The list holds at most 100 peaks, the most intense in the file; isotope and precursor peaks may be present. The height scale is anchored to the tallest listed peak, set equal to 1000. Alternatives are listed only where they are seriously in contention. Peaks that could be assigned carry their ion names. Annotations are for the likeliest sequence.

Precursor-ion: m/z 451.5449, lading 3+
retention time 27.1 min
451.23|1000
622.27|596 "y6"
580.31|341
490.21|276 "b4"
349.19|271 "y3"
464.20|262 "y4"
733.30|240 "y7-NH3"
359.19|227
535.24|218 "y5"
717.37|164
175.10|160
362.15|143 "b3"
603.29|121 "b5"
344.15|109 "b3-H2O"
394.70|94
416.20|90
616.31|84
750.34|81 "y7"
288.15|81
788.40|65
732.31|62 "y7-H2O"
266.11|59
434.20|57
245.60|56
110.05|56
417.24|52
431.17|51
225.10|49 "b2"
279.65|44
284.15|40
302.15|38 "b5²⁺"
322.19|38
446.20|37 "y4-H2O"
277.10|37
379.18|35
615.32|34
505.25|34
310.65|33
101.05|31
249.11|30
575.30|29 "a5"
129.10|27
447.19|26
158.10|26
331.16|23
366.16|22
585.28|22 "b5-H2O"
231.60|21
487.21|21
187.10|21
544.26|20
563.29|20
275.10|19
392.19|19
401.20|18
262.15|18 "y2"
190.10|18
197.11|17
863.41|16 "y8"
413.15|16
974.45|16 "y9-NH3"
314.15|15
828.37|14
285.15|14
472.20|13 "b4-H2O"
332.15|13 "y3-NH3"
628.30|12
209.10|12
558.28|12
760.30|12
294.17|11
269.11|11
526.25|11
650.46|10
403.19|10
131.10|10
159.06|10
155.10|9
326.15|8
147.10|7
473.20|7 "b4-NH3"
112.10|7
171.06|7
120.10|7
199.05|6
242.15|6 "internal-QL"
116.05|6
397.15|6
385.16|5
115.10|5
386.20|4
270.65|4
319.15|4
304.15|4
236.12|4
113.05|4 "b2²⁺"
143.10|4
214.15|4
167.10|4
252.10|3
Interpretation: SHHQLQSADSSR
P(correct): 0.99
Next best: none
PTMs: none; Formula: C53H85N21O21; Precursor error: -7.4 ppm; Taxon: Homo sapiens; Measured neutral mass: 1351.613 Da; Peptide ends: one end was not made by the enzyme; Residues whose order the peaks leave open: S1-H2, S11-R12

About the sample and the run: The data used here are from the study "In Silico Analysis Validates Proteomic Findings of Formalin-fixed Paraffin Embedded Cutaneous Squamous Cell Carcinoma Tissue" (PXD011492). In terms of species, the sample is from Homo sapiens. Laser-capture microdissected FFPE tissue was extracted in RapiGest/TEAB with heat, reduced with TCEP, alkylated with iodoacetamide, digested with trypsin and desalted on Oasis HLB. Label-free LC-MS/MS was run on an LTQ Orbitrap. Sample conditions: material: skin tissue, formalin-fixed paraffin-embedded, laser-capture microdissected; clinical group: normal skin. Digestion was done with trypsin. Acquired on LTQ Orbitrap.